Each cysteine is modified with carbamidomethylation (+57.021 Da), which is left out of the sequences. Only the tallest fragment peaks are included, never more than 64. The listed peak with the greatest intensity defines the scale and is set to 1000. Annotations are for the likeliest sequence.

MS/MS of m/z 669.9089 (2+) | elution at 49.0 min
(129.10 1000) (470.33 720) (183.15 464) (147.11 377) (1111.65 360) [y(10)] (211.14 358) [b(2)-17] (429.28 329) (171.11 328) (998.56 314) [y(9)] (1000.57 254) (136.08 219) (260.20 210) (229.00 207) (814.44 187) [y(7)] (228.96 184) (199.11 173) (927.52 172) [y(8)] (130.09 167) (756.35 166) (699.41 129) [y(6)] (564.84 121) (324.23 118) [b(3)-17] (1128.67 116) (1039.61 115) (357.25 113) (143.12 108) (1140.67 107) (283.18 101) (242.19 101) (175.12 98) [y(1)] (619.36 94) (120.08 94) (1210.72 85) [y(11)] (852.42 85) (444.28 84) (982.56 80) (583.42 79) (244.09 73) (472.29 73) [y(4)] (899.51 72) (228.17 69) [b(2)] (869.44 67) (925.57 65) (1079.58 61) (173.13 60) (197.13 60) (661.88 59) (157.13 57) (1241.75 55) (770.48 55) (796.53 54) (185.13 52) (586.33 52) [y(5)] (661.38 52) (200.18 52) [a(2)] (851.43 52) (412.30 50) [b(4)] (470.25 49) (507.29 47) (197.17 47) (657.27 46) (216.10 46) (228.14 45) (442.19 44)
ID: KVIAIDLNPLSR (moderate) / KVIAIDINPLSR (very weak)

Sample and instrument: The sample: organism: Metallosphaera javensis; material: whole cells; treatment: none (host monoculture). Protein digestion was performed with trypsin. Note that the data were acquired on Orbitrap Exploris 480 with HCD fragmentation.